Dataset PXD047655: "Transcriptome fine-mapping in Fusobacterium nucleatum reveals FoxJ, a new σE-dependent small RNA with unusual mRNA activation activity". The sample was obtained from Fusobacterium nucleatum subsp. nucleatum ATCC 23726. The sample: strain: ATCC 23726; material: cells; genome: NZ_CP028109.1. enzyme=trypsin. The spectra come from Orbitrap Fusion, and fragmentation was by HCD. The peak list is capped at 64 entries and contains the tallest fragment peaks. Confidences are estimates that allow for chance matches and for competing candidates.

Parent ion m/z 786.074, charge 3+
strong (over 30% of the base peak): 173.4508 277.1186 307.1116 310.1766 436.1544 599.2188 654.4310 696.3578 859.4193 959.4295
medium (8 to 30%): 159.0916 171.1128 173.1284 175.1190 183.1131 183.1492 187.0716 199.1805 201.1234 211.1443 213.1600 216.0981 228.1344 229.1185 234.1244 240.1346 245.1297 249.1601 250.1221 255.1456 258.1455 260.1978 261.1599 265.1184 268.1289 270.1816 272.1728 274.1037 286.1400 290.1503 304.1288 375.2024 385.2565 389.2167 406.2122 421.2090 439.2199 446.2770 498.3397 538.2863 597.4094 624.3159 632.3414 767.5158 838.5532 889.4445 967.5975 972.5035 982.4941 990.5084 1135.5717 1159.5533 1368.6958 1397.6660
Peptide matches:
1. GLTSVIIPSTVESIGYDAFGVCK, 0.40
2. another sequence or form, 0.60
Observed mass: 2355.200 Da
Ion assignments: b2+ = 171.1128, y2+ = 250.1221, y4+ = 406.2122, y6+ = 624.3159, y9+ = 959.4295, y19-H2O++ = 990.5084, y11+ = 1159.5533